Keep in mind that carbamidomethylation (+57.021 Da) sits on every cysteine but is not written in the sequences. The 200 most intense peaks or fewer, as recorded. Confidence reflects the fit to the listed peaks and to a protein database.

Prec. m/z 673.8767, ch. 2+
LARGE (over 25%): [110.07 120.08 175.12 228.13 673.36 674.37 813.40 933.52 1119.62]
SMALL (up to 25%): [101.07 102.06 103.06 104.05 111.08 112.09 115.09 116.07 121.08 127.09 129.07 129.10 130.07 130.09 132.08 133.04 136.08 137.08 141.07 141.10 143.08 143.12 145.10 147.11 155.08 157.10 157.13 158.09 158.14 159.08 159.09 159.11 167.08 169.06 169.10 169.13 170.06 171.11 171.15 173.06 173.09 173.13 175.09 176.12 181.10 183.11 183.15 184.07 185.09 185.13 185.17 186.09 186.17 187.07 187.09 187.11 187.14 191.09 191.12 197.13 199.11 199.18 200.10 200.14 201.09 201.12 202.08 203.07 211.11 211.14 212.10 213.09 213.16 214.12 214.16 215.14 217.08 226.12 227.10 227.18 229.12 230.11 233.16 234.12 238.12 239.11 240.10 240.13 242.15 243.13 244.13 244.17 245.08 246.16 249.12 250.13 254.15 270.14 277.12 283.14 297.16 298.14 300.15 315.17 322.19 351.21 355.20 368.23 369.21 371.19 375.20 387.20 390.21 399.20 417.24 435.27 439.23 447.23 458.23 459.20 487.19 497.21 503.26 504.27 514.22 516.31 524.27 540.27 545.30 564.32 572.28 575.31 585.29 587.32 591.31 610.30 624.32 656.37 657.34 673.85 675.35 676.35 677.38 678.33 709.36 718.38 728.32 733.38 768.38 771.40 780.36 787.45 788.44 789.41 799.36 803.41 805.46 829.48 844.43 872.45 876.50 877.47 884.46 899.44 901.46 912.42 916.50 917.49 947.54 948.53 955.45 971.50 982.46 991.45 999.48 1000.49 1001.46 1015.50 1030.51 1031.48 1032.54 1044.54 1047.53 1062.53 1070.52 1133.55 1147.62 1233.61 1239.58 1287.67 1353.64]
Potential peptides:
  LNSVGAQIEIFR (confident, 99%)
Chemical formula: C60H99N17O18
Theoretical neutral mass: 1345.7354 Da
Error: +2.6 ppm
Share of listed intensity explained: 31%
Cleavages seen: 9 of 11
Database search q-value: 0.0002
Organism: Streptomyces rimosus
Neutral mass: 1345.739 Da
What each peak is: 120.08 -> imm(F), 933.52 -> y8, 175.12 -> y1, 228.13 -> b2, 1119.62 -> y10, 297.16 -> b3-H2O, 315.17 -> b3, 101.07 -> imm(Q), 102.06 -> imm(E), 805.46 -> y6, 121.08 -> imm(F) 13C, 211.11 -> b2-NH3, 564.32 -> y4, 876.50 -> y7, 788.44 -> y6-NH3, 435.27 -> y3, 158.09 -> y1-NH3, 916.50 -> y8-NH3, 322.19 -> y2, 200.14 -> a2, 298.14 -> b3-NH3, 787.45 -> y6-H2O, 112.09 -> imm(R-NH3), 226.12 -> int SVG-H2O, 390.21 -> int EIF, 244.13 -> int SVG, 176.12 -> y1 13C

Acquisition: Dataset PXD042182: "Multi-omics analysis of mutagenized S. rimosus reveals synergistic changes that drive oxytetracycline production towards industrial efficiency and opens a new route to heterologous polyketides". Derived from Streptomyces rimosus subsp. rimosus. Recorded for this sample: material: cells. Proteins were proteolysed with trypsin. The instrument was Q Exactive HF. Fragments with a clear isotope pattern were recalculated as singly charged ions.